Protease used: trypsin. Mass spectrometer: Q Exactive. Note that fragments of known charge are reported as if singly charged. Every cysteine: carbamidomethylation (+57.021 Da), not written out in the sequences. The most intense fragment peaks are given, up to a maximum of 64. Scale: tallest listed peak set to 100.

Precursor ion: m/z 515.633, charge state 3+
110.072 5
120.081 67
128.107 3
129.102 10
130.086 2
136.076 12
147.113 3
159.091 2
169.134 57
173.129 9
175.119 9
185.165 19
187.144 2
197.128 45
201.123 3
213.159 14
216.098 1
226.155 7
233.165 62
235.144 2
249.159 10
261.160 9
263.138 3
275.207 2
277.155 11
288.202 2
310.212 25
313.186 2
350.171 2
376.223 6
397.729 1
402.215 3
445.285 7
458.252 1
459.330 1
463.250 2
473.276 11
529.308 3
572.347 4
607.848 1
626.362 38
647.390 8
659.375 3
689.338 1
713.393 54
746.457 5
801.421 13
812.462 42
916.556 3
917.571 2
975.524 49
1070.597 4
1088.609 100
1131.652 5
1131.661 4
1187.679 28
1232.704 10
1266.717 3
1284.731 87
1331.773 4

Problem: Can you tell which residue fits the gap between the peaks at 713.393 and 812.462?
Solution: Between the peaks lies a gap of 99.069, matching valine (V), for which the residue mass is 99.068.

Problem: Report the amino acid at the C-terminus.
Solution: R (arginine).

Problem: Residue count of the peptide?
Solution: 13 residues in total.

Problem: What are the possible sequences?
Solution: FIPVLYVSPKPER
Probability: 0.99

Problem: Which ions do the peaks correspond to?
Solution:
ion	m/z
imm F	120.08
imm Y	136.08
internal-PV-CO	169.13
y1	175.12
internal-VL-CO	185.17
internal-PV	197.13
internal-VL	213.16
internal-PK	226.16
a2	233.17
internal-YV-CO	235.14
internal-LY-CO	249.16
b2	261.16
internal-YV	263.14
internal-LY	277.16
internal-IPV	310.21
internal-SPK	313.19
internal-YVS	350.17
internal-VLY	376.22
y7-H2O++	397.73
internal-PVLY	473.28
y4	529.31
internal-PVLYV	572.35
y5	626.36
internal-PVLYVS	659.38
y6	713.39
y7	812.46
y8	975.52
y9-H2O	1070.60
y9	1088.61
y10	1187.68
y11-H2O	1266.72
y11	1284.73